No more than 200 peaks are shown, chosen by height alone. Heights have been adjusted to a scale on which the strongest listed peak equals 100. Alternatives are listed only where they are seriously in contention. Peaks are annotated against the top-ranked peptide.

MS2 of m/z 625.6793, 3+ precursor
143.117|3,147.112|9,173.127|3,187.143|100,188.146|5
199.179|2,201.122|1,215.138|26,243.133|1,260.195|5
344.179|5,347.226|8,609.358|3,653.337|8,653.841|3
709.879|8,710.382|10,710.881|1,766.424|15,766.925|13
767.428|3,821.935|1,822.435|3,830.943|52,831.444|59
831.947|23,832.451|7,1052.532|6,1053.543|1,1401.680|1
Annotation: 147.11 [y1+ +K], 260.20 [y2+ +I], 347.23 [y3+ +S], 609.36 [y5+ +YV], 653.34 [y11++], 709.88 [y12++ +L], 766.42 [y13++ +L], 830.94 [y14++ +E], 215.14 [b2+ +TI], 344.18 [b3+ +E], 821.94 [y14-H2O++], 822.44 [y14-NH3++], 187.14 [a2+], 173.13 [SI-CO internal], 201.12 [SI internal], 243.13 [IE internal], 188.15 [a2+ iso1], 653.84 [y11++ iso1], 710.38 [y12++ iso1], 710.88 [y12++ iso2], 766.93 [y13++ iso1], 767.43 [y13++ iso2], 831.44 [y14++ iso1], 831.95 [y14++ iso2], 832.45 [y14++ iso3]
Plausible peptides: {"TIELLNRPDVDYVSIK": "high"}
Modifications: none; Elemental formula: C84H139N21O27; Intensity explained: 96%; Order not shown by the fragments: T1-I2, N6-D11, Y12-V13

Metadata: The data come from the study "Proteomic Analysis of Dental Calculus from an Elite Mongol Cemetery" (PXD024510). Dental calculus demineralised and proteins extracted by SP3 modified for calculus, trypsin digestion; nanoLC on C18 HSS T3 column, Q Exactive or Q Exactive HF, data-dependent top-12 HCD. The sample: organism: Homo sapiens; material: dental calculus (archaeological); extract: SP3 protein extraction, trypsin digest. The protease used was trypsin.